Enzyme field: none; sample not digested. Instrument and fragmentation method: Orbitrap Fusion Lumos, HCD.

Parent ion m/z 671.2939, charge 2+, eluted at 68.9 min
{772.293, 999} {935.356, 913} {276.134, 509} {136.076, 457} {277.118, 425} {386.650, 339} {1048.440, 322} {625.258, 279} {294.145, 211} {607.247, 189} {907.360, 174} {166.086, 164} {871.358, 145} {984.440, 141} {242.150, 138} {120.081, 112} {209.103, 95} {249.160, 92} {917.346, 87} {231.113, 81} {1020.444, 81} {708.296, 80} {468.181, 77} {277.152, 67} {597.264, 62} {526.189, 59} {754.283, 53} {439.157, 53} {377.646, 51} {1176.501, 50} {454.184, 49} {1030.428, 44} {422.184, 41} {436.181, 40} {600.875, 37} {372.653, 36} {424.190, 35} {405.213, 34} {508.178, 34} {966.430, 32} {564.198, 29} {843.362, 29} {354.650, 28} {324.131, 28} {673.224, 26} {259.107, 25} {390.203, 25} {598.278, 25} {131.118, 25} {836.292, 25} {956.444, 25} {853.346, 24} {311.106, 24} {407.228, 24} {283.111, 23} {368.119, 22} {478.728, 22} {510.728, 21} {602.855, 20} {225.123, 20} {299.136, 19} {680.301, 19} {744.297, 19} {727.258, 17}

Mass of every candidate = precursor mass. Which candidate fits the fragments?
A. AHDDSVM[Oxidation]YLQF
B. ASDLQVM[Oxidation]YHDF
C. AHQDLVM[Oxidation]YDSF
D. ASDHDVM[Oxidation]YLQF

AHDDSVM[Oxidation]YLQF, choice A.

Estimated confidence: 0.99
Annotated peaks: 166.086 = y_1+ +F, 294.145 = y_2+ +Q, 407.228 = y_3+ +L, 209.103 = b_2+ +AH, 324.131 = b_3+ +D, 439.157 = b_4+ +D, 526.189 = b_5+ +S, 625.258 = b_6+ +V, 772.293 = b_7+ +M[Oxidation], 386.650 = b_7++, 935.356 = b_8+ +Y, 468.181 = b_8++, 1048.440 = b_9+ +L, 1176.501 = b_10+ +Q, 276.134 = y_2-H2O+, 277.118 = y_2-NH3+, 390.203 = y_3-NH3+, 508.178 = b_5-H2O+, 607.247 = b_6-H2O+, 708.296 = b_7-CH4SO+, 754.283 = b_7-H2O+, 377.646 = b_7-H2O++, 871.358 = b_8-CH4SO+, 917.346 = b_8-H2O+, 984.440 = b_9-CH4SO+, 1030.428 = b_9-H2O+, 597.264 = a_6+, 744.297 = a_7+, 907.360 = a_8+, 1020.444 = a_9+, 242.150 = internal LQ, 249.160 = internal YL-CO, 277.152 = internal YL, 283.111 = internal M[Oxidation]Y-CO, 311.106 = internal M[Oxidation]Y, 368.119 = internal HDD, 405.213 = internal YLQ, 424.190 = internal M[Oxidation]YL, 120.081 = imm. F, 136.076 = imm. Y